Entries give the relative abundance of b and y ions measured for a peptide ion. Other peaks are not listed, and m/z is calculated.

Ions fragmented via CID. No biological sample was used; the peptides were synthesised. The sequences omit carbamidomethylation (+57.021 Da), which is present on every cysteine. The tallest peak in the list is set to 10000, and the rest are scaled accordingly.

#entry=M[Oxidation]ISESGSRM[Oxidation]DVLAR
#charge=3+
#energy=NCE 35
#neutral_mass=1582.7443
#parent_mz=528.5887
mass	Abundance	ion
175.119	44	y1
180.124	11	y3^2+
246.156	32	y2
261.127	586	b2
287.171	15	y5^2+
348.159	208	b3
359.240	232	y3
360.689	54	y6^2+
432.698	85	b8^2+
438.740	190	y7^2+
458.309	239	y4
477.201	100	b4
482.256	179	y8^2+
510.766	902	y9^2+
554.282	1156	y10^2+
563.729	79	b10^2+
564.233	90	b5
573.336	85	y5
613.263	90	b11^2+
618.804	1165	y11^2+
621.255	80	b6
662.320	10000	y12^2+
669.805	65	b12^2+
705.324	31	b13^2+
708.287	14	b7
718.862	648	y13^2+
720.371	259	y6
864.388	7	b8
876.472	18	y7
//

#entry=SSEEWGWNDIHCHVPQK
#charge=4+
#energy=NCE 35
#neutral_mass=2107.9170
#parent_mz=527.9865
mass	Abundance	ion
175.071	1036	b2
186.616	86	y3^2+
236.150	134	y4^2+
275.171	62	y2
304.114	206	b3
340.180	539	y8^3+
372.224	1792	y3
378.522	374	y9^3+
384.695	562	y6^2+
416.536	1810	y10^3+
433.157	1187	b4
453.224	2241	y7^2+
471.293	994	y4
478.563	2898	y11^3+
497.570	4336	y12^3+
509.766	9058	y8^2+
559.597	5420	y13^3+
567.280	2959	y9^2+
579.907	365	b14^3+
602.611	958	y14^3+
608.352	192	y5
612.258	315	b15^3+
619.236	1102	b5
624.301	10000	y10^2+
645.625	9536	y15^3+
654.944	460	b16^3+
671.278	1047	b11^2+
674.636	3135	y16^3+
676.257	1343	b6
717.341	3274	y11^2+
745.852	3201	y12^2+
751.294	164	b12^2+
768.382	249	y6
819.823	358	b13^2+
838.891	2080	y13^2+
862.337	382	b7
905.441	277	y7
967.934	60	y15^2+
1091.406	58	b9
//

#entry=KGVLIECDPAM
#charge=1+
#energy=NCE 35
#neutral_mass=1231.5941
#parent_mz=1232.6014
mass	Abundance	ion
398.276	142	b4
433.175	47	y4
511.360	708	b5
593.206	106	y5
640.403	746	b6
722.248	79	y6
800.433	622	b7
835.332	228	y7
915.460	10000	b8
948.417	207	y8
1012.513	147	b9
1047.485	80	y9
1083.550	1433	b10
1104.506	509	y10
//

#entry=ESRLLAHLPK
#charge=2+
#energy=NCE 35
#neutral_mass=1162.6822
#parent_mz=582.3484
mass	Abundance	ion
217.082	48	b2
244.166	3105	y2
283.176	36	y5^2+
300.179	77	b5^2+
335.698	110	b6^2+
339.719	128	y6^2+
357.250	709	y3
373.183	288	b3
396.261	117	y7^2+
404.227	1322	b7^2+
460.769	1194	b8^2+
474.311	137	y8^2+
486.267	215	b4
494.309	223	y4
509.296	1089	b9^2+
517.827	5459	y9^2+
599.351	341	b5
670.388	472	b6
678.430	200	y6
791.514	881	y7
807.447	1395	b7
920.531	10000	b8
947.615	44	y8
1017.584	312	b9
1034.647	72	y9
//

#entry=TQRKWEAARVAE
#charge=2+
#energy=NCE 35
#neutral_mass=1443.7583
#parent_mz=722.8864
mass	Abundance	ion
230.114	701	b2
308.674	58	y6^2+
318.166	210	y3
373.196	244	y7^2+
386.215	1399	b3
450.738	649	b7^2+
466.235	58	y8^2+
474.267	1517	y4
486.257	221	b8^2+
514.310	1196	b4
530.283	626	y9^2+
545.304	1161	y5
564.307	5459	b9^2+
608.333	4624	y10^2+
613.841	4204	b10^2+
616.341	8003	y6
649.360	10000	b11^2+
672.363	2566	y11^2+
700.389	2898	b5
745.384	2416	y7
829.432	5493	b6
900.469	1364	b7
931.463	3630	y8
971.506	1024	b8
1059.558	6279	y9
1127.607	157	b9
1215.659	486	y10
1226.675	371	b10
1297.712	208	b11
//

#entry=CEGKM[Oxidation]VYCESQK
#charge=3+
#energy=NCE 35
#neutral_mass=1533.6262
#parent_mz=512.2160
mass	Abundance	ion
147.113	131	y1
238.102	23	b4^2+
246.127	26	y4^2+
275.171	170	y2
290.081	952	b2
311.620	141	b5^2+
326.142	516	y5^2+
347.102	1761	b3
361.154	875	b6^2+
362.203	1110	y3
407.674	1075	y6^2+
442.686	1603	b7^2+
457.208	468	y7^2+
475.197	819	b4
491.246	10000	y4
522.701	287	b8^2+
530.726	311	y8^2+
587.222	389	b9^2+
594.773	565	y9^2+
622.232	1302	b5
623.284	7676	y10^2+
630.738	205	b10^2+
651.277	5342	y5
687.805	886	y11^2+
694.768	2081	b11^2+
721.301	996	b6
814.340	1667	y6
884.364	350	b7
913.408	317	y7
1044.395	66	b8
1060.444	105	y8
1173.437	14	b9
1260.469	13	b10
//

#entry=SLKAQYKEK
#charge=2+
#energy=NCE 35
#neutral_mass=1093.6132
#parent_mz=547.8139
mass	Abundance	ion
201.123	434	b2
276.155	1032	y2
329.218	369	b3
346.192	145	b6^2+
348.190	42	y5^2+
383.708	459	y6^2+
400.255	2100	b4
404.250	823	y3
410.240	69	b7^2+
447.756	9019	y7^2+
474.761	1096	b8^2+
504.298	724	y8^2+
528.314	1251	b5
567.314	1783	y4
691.377	1159	b6
695.372	2190	y5
766.409	10000	y6
819.472	1738	b7
894.504	2725	y7
948.515	2152	b8
//

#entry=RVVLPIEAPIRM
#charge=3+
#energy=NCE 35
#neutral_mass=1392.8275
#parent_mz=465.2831
mass	Abundance	ion
150.058	119	y1
178.126	11	b3^2+
210.125	10	y3^2+
234.668	29	b4^2+
256.177	24	b2
258.652	2094	y4^2+
283.195	4133	b5^2+
294.170	1621	y5^2+
306.159	371	y2
339.737	1952	b6^2+
355.245	276	b3
358.692	1052	y6^2+
404.258	5078	b7^2+
419.243	401	y3
439.777	10000	b8^2+
468.329	688	b4
488.303	152	b9^2+
516.296	6680	y4
520.302	24	y9^2+
544.845	80	b10^2+
565.382	404	b5
587.333	2874	y5
619.370	72	y11^2+
622.896	641	b11^2+
678.466	1926	b6
716.376	3142	y6
807.509	1238	b7
829.460	113	y7
878.546	497	b8
//